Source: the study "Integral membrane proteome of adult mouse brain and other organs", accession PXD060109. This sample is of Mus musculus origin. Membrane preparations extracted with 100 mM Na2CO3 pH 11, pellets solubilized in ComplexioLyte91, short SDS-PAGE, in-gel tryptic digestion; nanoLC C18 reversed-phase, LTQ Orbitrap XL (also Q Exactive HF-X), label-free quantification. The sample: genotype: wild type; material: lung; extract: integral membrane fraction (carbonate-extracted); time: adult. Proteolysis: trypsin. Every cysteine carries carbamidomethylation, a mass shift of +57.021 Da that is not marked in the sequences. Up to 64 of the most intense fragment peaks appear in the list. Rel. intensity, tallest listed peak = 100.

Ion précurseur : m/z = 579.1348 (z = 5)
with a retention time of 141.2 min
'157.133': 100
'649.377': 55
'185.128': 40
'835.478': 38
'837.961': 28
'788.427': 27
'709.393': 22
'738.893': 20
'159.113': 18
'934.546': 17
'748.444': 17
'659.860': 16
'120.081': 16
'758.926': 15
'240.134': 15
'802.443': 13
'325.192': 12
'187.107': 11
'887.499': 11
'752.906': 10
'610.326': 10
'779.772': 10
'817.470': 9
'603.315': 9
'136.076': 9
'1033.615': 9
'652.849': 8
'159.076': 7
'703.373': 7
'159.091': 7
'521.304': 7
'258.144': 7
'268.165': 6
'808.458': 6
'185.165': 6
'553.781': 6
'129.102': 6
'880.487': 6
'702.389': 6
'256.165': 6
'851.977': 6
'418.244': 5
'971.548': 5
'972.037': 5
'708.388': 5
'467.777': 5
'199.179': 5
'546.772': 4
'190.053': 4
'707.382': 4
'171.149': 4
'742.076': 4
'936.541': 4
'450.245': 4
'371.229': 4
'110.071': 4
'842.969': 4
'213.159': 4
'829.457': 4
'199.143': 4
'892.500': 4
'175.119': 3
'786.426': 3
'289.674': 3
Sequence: ALASVLLQDHIRDLDVVVVSVAGAFRK
How sure: 90%
Modified residues: none
Cleavages seen: 12 of 26
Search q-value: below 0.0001
Observed mass: 2890.638 Da
Order not fixed by the main ion series: A1-L2, S4-V5, Q8-V16, G23-K27
Fragment annotation:
ion	m/z
y5(2+)	289.674
y6	649.377
y6(2+)	325.192
y7	748.444
y8	835.478
y8(2+)	418.244
y9	934.546
y9(2+)	467.777
y10	1033.615
y20(3+)	742.076
y21(3+)	779.772
y22(3+)	817.470
b2	185.128
b3	256.165
b16(2+)	880.487
y1-H2O	129.102
b13-NH3(2+)	708.388
a2	157.133
int AS	159.076
int SV-CO	159.113
int VV-CO	171.149
int VL-CO	185.165
int SV	187.107
int VV	199.143
int VL	213.159
int ASV-H2O	240.134
int ASV	258.144
int LASV	371.229
imm H	110.071
imm F	120.081